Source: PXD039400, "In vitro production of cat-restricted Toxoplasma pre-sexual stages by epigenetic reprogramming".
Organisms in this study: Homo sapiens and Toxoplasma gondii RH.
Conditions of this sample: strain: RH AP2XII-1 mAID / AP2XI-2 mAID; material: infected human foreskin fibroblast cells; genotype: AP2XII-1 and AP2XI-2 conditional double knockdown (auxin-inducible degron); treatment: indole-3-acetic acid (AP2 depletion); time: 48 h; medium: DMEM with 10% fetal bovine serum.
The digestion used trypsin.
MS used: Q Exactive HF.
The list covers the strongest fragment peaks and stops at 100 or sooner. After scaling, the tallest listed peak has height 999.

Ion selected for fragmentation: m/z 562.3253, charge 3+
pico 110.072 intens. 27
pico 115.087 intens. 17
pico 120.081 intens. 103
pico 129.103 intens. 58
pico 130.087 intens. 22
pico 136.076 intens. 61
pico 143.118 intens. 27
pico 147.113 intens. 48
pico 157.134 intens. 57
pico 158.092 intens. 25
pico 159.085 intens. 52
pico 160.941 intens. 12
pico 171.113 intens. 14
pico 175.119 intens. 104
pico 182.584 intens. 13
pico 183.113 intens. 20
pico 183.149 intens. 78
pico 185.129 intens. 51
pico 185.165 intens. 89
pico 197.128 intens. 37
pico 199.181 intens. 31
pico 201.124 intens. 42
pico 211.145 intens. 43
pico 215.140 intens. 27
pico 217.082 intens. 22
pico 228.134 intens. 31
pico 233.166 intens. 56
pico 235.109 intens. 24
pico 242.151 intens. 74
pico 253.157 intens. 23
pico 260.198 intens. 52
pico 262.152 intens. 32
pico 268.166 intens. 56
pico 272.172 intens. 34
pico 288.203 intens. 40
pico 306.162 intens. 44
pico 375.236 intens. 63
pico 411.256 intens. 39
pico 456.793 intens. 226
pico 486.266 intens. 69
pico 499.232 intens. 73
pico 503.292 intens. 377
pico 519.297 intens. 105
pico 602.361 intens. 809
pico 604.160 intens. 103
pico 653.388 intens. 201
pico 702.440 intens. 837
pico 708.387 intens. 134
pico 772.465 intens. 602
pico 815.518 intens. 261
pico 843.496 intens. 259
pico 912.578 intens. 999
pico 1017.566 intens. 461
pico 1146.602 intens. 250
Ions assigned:
int. IG-CO: 143.118
a_2: 157.134
y_1-NH3: 158.092
int. IG: 171.113
y_1: 175.119
int. SL-H2O: 183.113
b_2: 185.129
int. SL: 201.124
int. ES: 217.082
int. VQ: 228.134
int. IGA: 242.151
y_2: 288.203
y_3: 375.236
y_4-NH3: 486.266
y_4: 503.292
y_5: 602.361
y_7: 772.465
y_8: 843.496
y_10: 1017.566
y_11: 1146.602
Likeliest peptide: ALIGAIESSAAVVQSLR
Match confidence: 99%
Molecular formula: C73H129N21O24 | Monoisotopic mass: 1683.9519 Da | Explained intensity: 46% | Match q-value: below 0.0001 | Protein: Noc2p family protein (BN1205_074070, B9QB60) | Species: Toxoplasma gondii | Precursor neutral mass: 1683.954 Da